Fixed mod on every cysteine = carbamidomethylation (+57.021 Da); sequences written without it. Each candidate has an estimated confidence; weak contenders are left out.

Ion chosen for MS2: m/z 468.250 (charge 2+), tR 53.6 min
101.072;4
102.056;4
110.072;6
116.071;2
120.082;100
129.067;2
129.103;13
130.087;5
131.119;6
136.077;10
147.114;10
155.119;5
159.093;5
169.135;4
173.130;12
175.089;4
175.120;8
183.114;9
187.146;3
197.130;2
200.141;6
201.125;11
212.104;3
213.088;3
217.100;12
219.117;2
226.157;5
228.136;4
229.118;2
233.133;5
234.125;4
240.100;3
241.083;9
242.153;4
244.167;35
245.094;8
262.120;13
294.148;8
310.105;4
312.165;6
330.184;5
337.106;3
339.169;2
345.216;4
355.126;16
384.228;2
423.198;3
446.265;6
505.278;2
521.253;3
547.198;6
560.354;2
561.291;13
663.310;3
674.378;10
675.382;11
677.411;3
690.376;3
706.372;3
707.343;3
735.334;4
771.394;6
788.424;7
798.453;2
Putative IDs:
  FNIDTTPK	0.90
Chemical formula: C42H66N10O14 | From protein: Rab proteins geranylgeranyltransferase component A (101740100, A0A8R1WKF3) | Measured neutral mass: 934.485 Da | Stretches of unproven order: none
Assigned peaks: {"imm(F)": 120.082, "y2": 244.167, "b2": 262.120, "y5": 561.291, "y1-H2O": 129.103, "internal-ID-CO": 201.125, "y1": 147.114, "y6": 674.378, "b2-NH3": 245.094, "y7": 788.424, "y4": 446.265, "internal-NI-CO": 200.141, "y7-NH3": 771.394, "y2-H2O": 226.157, "y1-NH3": 130.087, "a2": 234.125, "internal-NI": 228.136, "y3": 345.216, "internal-ID": 229.118}

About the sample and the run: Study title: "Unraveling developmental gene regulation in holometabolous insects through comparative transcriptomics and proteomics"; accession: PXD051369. The analysed material came from Bombyx mori. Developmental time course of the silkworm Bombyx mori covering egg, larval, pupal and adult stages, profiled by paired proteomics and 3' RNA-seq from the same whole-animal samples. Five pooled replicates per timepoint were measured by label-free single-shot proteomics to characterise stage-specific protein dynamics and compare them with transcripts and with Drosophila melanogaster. Recorded for this sample: material: whole animal; time: egg, freshly laid (white); stage: egg. The protein sample was treated with trypsin for digestion. Acquisition details: instrument Orbitrap Exploris 480, fragmentation HCD.